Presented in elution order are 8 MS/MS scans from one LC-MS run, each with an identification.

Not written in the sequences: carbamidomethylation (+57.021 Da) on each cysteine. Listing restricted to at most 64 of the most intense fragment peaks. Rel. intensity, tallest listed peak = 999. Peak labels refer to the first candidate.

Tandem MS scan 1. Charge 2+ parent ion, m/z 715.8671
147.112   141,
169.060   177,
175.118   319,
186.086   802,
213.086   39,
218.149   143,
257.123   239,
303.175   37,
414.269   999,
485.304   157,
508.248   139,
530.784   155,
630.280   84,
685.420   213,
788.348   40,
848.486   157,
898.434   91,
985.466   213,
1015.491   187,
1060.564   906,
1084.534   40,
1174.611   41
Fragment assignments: y1 147.112; y2 218.149; y4 414.269; y5 485.304; y7 685.420; y8 848.486; y10 1060.564; y10++ 530.784; y11 1174.611; b2 186.086; b3 257.123; b2-NH3 169.060; int. PD 213.086
Assignment: GQANPDYSLAPVAK - very strong

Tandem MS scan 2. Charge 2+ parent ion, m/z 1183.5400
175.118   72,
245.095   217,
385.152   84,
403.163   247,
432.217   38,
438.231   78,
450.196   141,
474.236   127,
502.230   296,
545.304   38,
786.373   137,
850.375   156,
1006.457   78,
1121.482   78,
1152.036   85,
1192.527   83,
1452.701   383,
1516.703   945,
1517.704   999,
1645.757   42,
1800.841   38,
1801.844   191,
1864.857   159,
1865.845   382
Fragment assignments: y1 175.118; y3 432.217; y4 545.304; y8 1006.457; y9 1121.482; y10 1192.527; y13 1516.703; y16 1864.857; b2 245.095; b4 403.163; b5 502.230; b8 850.375; y13-CH4SO 1452.701; y16-CH4SO 1800.841; b4-H2O 385.152; b5-CH4SO 438.231; b8-CH4SO 786.373; a5 474.236; y13 M+1 1517.704
Assignment: M[+15.9949]PSAVGYQPNLADEM[+15.9949]GQLQER - very strong

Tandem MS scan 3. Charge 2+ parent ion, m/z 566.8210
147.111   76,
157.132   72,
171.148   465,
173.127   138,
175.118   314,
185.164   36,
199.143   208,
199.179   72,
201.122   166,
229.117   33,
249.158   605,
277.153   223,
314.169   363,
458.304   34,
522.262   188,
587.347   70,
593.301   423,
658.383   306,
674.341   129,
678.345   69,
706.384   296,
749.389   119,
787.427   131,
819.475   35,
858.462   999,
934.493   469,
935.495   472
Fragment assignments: y1 175.118; y4 522.262; y5 593.301; y6 706.384; y8 934.493; b2 199.143; b3 314.169; a2 171.148; int. DL-CO 201.122; int. DL 229.117; y8 M+1 935.495
Assignment: VVDLIAPYSR - very strong

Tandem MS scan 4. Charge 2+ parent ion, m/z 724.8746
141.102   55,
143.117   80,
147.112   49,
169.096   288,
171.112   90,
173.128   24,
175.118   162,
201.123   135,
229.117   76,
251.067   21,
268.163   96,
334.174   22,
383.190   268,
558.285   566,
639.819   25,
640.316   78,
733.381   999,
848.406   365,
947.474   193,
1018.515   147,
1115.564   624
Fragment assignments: y1 175.118; y7 733.381; y8 848.406; y9 947.474; y10 1018.515; y11 1115.564; y11++ 558.285; y12++ 639.819; b2 171.112; b3 334.174; a2 143.117; int. PA-CO 141.102; int. PA 169.096; int. LS-CO 173.128; int. LS 201.123; int. PAV 268.163; int. PAVD 383.190
Assignment: GLYPAVDPLSSSSR - very strong

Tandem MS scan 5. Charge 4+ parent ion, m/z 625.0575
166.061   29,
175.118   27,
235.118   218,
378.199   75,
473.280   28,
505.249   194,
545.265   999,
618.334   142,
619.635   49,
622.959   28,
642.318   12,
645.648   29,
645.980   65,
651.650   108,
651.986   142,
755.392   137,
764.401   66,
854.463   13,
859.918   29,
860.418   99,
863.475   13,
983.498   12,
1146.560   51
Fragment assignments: y1 175.118; y4 505.249; y5 618.334; y6 755.392; y6++ 378.199; y7 854.463; y8 983.498; y9 1146.560; y15++ 859.918; y17+++ 651.650; b5 545.265; b6 642.318; int. PH 235.118; y17+++ M+1 651.986
Assignment: RATTDPHSGPMSIYEVHIGSWR - strong

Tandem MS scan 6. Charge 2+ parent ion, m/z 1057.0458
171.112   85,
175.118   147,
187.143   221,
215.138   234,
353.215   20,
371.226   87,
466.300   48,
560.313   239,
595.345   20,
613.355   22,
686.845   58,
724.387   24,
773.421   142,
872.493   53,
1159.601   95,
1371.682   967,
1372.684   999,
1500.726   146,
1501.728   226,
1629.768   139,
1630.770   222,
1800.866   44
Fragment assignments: y1 175.118; y5 560.313; y7 773.421; y8 872.493; y11 1159.601; y13 1371.682; y14 1500.726; y15 1629.768; b2 215.138; b4 371.226; b6 613.355; b4-H2O 353.215; b5-H2O 466.300; b6-H2O 595.345; b7-H2O 724.387; a2 187.143; int. GL 171.112; y13 M+1 1372.684; y14 M+1 1501.728; y15 M+1 1630.770
Assignment: TIVGLEEPDTGEVNVGQTVR - very strong

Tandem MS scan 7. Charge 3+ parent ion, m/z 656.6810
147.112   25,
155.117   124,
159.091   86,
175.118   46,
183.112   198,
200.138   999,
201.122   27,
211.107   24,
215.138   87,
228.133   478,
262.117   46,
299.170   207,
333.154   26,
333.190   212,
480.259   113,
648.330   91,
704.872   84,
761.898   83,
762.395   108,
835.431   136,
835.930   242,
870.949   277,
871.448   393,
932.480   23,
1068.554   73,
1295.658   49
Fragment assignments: y1 147.112; y2 333.190; y3 480.259; y11 1295.658; y11++ 648.330; y12++ 704.872; y13++ 761.898; y14++ 835.431; y15++ 870.949; b2 228.133; b3 299.170; b2-NH3 211.107; a2 200.138; int. SI-H2O 183.112; int. SI 201.122; int. FN 262.117; int. AFN 333.154; imm W 159.091; y13++ M+1 762.395; y14++ M+1 835.930; y15++ M+1 871.448
Assignment: NLAFNLGGHINHSIFWK - very strong

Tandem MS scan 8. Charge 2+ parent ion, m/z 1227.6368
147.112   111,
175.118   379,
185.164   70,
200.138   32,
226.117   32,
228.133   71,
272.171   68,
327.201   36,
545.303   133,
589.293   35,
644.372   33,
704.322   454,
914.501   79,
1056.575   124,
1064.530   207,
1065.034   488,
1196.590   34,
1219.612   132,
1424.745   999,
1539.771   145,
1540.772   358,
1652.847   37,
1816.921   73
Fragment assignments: y1 147.112; y6 545.303; y7 644.372; y11 914.501; y13 1056.575; y17 1424.745; y18 1539.771; y19 1652.847; y24++ 1064.530; b3 327.201; b16 1540.772; y2-H2O 200.138; a2 185.164; int. LN 228.133; int. PGGTYL 589.293; y24++ M+1 1065.034
Assignment: VLNPGGTYLDPEAAAAGAAAVAAQGAK - strong

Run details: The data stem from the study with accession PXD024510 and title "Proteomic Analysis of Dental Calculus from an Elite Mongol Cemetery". Sample conditions: organism: Homo sapiens; material: dental calculus (archaeological); extract: SP3 protein extraction, trypsin digest. The proteins had been digested by trypsin. The mass spectrometer was Q Exactive.